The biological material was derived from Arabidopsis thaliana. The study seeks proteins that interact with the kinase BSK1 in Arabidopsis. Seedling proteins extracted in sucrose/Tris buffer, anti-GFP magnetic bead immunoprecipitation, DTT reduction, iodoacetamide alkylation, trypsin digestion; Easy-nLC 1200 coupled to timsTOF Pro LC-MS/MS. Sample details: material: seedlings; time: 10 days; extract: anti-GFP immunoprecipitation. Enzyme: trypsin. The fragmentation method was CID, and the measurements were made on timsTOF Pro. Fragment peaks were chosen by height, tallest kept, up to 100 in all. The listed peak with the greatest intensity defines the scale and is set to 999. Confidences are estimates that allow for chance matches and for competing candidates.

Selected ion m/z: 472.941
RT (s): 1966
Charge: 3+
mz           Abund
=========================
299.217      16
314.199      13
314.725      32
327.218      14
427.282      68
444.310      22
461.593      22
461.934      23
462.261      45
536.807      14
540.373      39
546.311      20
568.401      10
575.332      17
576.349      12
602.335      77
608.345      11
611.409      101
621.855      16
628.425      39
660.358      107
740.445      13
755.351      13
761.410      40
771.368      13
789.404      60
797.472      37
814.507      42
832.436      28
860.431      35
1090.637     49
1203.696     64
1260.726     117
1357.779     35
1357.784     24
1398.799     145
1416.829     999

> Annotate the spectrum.
mz,ion
444.310,y3
628.425,y5
314.725,y5 2+
814.507,y7
1203.696,y10
602.335,y10 2+
327.218,b2
660.358,b5
789.404,b6
860.431,b7
621.855,b10 2+
314.199,y2-NH3
427.282,y3-NH3
540.373,y4-NH3
611.409,y5-NH3
740.445,y6-NH3
797.472,y7-NH3
536.807,y9-H2O 2+
771.368,b6-H2O
299.217,a2
832.436,a7
1416.829,precursor

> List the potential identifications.
(+57.02)-RIFEGEALLRR
How sure: good